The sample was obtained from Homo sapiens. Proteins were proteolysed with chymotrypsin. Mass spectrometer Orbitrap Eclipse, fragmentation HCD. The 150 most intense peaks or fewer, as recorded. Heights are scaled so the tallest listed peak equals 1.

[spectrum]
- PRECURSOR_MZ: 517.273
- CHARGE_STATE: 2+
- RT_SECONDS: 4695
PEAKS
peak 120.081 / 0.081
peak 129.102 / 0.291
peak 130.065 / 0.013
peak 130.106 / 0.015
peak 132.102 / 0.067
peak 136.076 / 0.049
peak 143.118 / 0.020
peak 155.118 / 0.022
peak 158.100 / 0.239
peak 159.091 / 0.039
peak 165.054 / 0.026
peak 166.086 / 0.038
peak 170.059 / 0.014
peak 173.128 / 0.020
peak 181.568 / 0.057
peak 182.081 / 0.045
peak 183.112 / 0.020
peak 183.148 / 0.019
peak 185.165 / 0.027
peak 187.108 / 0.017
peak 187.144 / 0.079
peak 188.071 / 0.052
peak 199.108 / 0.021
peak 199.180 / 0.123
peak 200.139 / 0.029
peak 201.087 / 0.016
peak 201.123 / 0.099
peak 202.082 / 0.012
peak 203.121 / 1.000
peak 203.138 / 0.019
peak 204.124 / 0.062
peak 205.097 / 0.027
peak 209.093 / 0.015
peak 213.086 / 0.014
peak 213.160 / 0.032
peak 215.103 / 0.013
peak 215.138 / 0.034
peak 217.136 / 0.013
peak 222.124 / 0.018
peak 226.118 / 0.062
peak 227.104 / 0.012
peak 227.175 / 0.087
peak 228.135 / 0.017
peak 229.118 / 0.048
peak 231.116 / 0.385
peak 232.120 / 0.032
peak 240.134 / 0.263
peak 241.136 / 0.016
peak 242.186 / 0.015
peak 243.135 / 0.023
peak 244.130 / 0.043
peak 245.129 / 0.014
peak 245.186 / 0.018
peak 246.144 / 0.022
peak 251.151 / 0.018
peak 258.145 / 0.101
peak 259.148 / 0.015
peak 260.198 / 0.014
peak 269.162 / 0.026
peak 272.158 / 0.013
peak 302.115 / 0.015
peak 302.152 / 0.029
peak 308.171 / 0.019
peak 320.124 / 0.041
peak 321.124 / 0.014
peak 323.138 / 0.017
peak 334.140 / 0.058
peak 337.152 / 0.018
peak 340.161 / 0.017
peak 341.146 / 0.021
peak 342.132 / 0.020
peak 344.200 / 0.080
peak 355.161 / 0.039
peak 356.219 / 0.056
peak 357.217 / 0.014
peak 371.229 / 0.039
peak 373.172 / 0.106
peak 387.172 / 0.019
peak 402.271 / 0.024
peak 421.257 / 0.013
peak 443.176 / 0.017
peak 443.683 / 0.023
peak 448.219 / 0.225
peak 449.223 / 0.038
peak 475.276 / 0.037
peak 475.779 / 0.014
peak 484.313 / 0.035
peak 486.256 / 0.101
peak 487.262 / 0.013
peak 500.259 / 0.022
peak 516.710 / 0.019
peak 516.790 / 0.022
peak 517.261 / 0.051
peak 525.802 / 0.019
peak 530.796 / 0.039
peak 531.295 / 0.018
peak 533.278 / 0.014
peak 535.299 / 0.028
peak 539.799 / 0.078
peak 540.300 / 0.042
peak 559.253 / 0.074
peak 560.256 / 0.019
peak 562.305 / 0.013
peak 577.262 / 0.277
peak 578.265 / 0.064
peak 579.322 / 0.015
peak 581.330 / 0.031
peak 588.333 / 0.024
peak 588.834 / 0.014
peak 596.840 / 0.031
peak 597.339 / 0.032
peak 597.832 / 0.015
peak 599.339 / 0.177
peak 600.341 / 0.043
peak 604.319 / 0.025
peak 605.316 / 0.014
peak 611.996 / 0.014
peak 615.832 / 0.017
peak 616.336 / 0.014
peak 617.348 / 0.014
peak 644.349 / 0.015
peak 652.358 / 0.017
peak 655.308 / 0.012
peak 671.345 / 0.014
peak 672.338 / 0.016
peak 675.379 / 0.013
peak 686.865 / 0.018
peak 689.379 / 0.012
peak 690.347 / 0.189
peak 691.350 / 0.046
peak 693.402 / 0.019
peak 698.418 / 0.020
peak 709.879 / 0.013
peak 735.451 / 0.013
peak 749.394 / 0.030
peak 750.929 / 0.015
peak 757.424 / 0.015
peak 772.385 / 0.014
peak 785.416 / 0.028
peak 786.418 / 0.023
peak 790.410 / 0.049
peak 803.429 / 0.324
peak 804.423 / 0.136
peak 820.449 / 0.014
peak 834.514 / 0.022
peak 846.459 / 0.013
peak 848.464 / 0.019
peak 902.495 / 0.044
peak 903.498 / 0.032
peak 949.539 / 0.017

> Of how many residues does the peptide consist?
8 residues.

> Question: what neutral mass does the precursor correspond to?
1032.531 Da, where the mass equals 2 times (m/z − 1.00728).

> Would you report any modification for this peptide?
No, nothing to report.

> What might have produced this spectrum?
1. MVLIEKDW, near certain, 99%

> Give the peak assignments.
203.121 is a2, 231.116 is b2, 803.429 is y6, 577.262 is y4, 240.134 is int(EK-H2O), 448.219 is y3, 690.347 is y5, 199.180 is int(LI-CO), 373.172 is int(EKD), 258.145 is int(EK), 486.256 is int(IEKD), 227.175 is int(LI), 344.200 is b3, 559.253 is y4-H2O, 578.265 is y4 iso1, 204.124 is a2 iso1, 356.219 is int(LIE), 691.350 is y5 iso1, 902.495 is y7, 244.130 is int(KD), 320.124 is y2, 371.229 is int(IEK), 355.161 is int(EKD-H2O), 159.091 is W immonium, 449.223 is y3 iso1, 484.313 is int(LIEK), 215.138 is int(IE-CO), 213.160 is int(VL), 903.498 is y7 iso1, 232.120 is b2 iso1, 785.416 is y6-H2O, 185.165 is int(VL-CO), 205.097 is y1, 786.418 is y6-H2O iso1, 243.135 is int(IE), 560.256 is y4-H2O iso1, 241.136 is int(EK-H2O) iso1, 672.338 is y5-H2O, 302.115 is y2-H2O, 259.148 is int(EK) iso1, 487.262 is int(IEKD) iso1

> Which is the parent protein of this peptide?
Phosphatidylinositol-3,5-bisphosphate 3-phosphatase MTMR6 (MTMR6, Q9Y217), residues 365 to 372; it is shared, with other genes numbering 1.

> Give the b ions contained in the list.
b2 and b3.